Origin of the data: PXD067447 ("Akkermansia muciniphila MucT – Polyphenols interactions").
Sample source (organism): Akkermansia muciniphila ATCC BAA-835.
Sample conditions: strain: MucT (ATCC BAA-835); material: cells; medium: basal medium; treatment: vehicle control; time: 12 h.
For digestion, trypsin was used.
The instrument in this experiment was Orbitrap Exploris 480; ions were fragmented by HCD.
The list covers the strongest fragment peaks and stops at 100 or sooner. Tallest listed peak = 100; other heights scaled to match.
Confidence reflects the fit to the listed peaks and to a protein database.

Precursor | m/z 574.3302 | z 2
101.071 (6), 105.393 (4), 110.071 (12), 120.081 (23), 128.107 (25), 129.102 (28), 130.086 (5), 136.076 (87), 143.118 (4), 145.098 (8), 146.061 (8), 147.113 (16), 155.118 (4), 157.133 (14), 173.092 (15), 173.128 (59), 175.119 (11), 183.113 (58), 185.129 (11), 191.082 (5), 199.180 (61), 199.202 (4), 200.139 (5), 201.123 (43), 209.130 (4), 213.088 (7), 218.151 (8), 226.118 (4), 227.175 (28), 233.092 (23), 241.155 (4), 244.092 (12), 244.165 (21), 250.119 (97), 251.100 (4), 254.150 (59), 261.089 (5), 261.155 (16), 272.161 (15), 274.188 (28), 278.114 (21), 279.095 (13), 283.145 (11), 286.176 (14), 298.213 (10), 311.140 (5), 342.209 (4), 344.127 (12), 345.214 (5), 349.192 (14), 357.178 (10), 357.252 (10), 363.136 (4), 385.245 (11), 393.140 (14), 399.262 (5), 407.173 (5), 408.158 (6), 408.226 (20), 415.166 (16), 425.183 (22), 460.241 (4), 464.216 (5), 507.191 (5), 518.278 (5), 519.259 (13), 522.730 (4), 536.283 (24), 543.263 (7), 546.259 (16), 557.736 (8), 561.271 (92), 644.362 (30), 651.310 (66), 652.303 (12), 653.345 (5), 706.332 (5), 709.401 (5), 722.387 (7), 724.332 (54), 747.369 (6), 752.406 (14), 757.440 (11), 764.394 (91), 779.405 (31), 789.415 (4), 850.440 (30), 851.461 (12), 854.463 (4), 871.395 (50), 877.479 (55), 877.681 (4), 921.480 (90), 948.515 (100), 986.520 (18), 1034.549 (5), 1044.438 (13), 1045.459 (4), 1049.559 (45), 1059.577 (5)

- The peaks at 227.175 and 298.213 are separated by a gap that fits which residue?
  Between the peaks lies a gap of 71.038, matching alanine (A), for which the residue mass is 71.037.

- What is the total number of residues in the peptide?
  Number of residues: 11.

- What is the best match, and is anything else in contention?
  IIAAGGYIDVR (99%)

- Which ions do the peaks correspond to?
  136.076 → immonium Y
175.119 → y1
199.180 → a2
227.175 → b2
274.188 → y2
298.213 → b3
722.387 → y6
779.405 → y7
850.440 → y8
921.480 → y9
Looks chimeric with: NYFYPDMAK, charge 2, m/z 574.76; its peaks: y1 147.113, y2 218.151, b2 278.114, y3 349.192, b3 425.183, y4 464.216, y5 561.271, y6 724.332